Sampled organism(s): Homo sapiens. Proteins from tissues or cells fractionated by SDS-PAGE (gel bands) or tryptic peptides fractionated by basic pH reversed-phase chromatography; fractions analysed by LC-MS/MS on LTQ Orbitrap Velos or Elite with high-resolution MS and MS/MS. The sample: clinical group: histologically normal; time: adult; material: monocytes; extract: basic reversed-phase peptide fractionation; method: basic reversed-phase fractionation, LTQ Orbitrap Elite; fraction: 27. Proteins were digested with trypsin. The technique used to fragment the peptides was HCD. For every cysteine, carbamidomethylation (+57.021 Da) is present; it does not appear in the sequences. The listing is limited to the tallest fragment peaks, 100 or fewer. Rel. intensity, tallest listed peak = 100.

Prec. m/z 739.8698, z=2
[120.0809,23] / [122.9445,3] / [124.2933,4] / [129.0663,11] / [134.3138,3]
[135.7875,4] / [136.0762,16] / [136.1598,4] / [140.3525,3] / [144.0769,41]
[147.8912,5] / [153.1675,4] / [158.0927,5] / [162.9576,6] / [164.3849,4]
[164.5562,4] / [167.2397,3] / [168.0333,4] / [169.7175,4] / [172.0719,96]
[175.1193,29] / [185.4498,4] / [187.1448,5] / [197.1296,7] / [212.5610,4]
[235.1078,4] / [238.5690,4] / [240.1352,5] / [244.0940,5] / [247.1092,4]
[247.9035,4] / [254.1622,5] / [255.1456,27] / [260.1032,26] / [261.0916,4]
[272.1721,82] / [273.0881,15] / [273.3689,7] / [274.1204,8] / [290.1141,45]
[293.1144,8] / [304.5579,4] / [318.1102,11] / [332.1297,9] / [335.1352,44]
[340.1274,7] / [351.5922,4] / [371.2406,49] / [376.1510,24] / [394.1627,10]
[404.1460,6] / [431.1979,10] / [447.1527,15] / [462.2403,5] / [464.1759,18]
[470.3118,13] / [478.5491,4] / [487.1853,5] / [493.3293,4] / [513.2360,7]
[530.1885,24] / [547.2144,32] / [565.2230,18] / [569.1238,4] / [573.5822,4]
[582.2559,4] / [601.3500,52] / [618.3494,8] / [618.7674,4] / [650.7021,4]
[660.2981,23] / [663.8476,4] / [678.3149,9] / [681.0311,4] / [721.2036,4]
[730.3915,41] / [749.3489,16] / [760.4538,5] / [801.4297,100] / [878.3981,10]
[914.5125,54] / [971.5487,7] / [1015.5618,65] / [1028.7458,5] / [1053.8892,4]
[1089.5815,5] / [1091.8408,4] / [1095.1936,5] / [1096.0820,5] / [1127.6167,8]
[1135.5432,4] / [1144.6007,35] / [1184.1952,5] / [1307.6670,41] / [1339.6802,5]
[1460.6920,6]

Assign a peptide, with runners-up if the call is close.
(+43.01)-QYETLAEMVVPR
Probability correct: 99%

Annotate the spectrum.
ion	m/z
y1	175.12
y2	272.17
y3	371.24
y4	470.31
y5	601.35
y6	730.39
y7	801.43
y8	914.51
y9	1015.56
y10	1144.60
y11	1307.67
b1	172.07
b2	335.14
b3	464.18
b4	565.22
b5	678.31
b6	749.35
b7	878.40
y1-NH3	158.09
y2-H2O	254.16
y2-NH3	255.15
b2-NH3	318.11
b3-NH3	447.15
b4-H2O	547.21
b5-H2O	660.30
a1	144.08
internal VP	197.13
internal EM	261.09
internal YE	293.11
internal AEM	332.13
internal YET-H2O	376.15
internal YET	394.16
internal AEMV	431.20
immonium Y	136.08

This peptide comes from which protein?
V-type proton ATPase subunit C 1 (ATP6V1C1, P21283), residues 200 to 211.

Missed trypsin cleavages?
No missed sites.

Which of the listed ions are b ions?
b1, b2, b3, b4, b5, b6 and b7.